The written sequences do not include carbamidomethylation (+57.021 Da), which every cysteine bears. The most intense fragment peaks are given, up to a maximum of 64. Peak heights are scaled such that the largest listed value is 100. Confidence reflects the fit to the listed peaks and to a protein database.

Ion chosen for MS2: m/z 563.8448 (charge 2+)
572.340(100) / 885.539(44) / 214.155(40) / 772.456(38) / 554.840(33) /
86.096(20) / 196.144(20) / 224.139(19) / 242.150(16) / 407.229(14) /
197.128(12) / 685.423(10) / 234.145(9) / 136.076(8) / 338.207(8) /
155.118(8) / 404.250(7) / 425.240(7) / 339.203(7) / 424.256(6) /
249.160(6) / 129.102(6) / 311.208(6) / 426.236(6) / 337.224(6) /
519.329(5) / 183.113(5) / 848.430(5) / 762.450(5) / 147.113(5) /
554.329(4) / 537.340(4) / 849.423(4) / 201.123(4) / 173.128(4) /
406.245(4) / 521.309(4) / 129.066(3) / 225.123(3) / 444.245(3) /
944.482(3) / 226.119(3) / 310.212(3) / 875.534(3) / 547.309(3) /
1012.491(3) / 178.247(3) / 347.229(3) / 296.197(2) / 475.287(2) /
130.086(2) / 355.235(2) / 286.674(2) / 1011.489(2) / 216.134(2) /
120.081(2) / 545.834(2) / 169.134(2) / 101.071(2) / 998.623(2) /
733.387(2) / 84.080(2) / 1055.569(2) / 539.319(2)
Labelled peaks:
  147.113 y1
  234.145 y2
  347.229 y3
  404.250 y4
  475.287 y5
  572.340 y6
  286.674 y6²⁺
  685.423 y7
  772.456 y8
  885.539 y9
  998.623 y10
  242.150 b2
  355.235 b3
  129.102 y1-H2O
  130.086 y1-NH3
  216.134 y2-H2O
  554.329 y6-H2O
  224.139 b2-H2O
  225.123 b2-NH3
  337.224 b3-H2O
  338.207 b3-NH3
  424.256 b4-H2O
  425.240 b4-NH3
  537.340 b5-H2O
  762.450 b8-H2O
  875.534 b9-H2O
  101.071 a1
  214.155 a2
  554.840 precursor-H2O²⁺
  129.066 int. AG
  173.128 int. IS-CO
  183.113 int. IS-H2O
  201.123 int. IS
  226.119 int. PAG
  339.203 int. IPAG
  426.236 int. PAGLS
  84.080 imm(K-NH3)
  86.096 imm(L/I)
Top candidate: QIISIPAGLSK [almost certain]
Modifications: none; Monoisotopic mass: 1125.6758 Da; Precursor error: -0.6 ppm; Precursor neutral mass: 1125.675 Da

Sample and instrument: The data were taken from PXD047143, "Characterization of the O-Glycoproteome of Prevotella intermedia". The biological source of the sample is Prevotella intermedia ATCC 25611 = DSM 20706. Experimental condition: strain: ATCC 25611. The protease used was trypsin. Instrument of acquisition: Orbitrap Fusion Lumos.